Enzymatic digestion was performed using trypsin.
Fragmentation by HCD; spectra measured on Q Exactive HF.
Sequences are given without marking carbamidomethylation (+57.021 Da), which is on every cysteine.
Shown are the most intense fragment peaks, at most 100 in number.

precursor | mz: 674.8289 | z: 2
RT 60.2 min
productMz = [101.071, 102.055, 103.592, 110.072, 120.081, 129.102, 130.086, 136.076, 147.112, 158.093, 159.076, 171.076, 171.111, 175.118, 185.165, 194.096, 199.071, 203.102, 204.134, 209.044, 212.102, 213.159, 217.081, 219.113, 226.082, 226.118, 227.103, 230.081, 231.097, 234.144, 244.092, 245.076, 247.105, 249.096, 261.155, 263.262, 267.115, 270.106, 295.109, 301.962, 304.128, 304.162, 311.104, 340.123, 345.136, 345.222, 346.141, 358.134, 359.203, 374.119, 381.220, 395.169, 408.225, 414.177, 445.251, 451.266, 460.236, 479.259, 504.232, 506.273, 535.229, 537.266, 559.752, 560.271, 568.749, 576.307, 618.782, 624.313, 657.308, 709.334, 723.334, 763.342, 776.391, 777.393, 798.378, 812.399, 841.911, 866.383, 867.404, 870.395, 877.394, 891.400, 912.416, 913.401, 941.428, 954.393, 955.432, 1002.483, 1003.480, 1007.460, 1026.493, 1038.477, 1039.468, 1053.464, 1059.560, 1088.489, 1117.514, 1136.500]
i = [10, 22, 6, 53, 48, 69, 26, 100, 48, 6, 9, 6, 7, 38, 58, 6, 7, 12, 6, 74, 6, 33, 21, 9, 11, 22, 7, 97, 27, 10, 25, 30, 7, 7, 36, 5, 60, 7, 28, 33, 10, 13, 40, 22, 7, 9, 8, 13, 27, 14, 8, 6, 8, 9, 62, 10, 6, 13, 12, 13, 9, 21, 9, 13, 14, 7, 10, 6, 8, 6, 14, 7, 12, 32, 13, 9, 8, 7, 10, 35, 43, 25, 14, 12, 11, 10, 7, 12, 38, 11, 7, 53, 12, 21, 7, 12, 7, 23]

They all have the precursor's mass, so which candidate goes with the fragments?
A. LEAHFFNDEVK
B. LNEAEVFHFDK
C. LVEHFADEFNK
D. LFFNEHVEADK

It is C, LVEHFADEFNK.

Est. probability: 0.99
Fragment annotation: y1 at 147.11; y2 at 261.16; y3 at 408.23; y4 at 537.27; y6 at 723.33; y7 at 870.40; y8 at 1007.46; y8²⁺ at 504.23; y9 at 1136.50; y9²⁺ at 568.75; b2 at 213.16; b4 at 479.26; b7 at 812.40; b8 at 941.43; b9 at 1088.49; y1-H2O at 129.10; y1-NH3 at 130.09; y9-H2O²⁺ at 559.75; a2 at 185.17; a4 at 451.27; int EHF at 414.18; E immonium at 102.06; H immonium at 110.07; F immonium at 120.08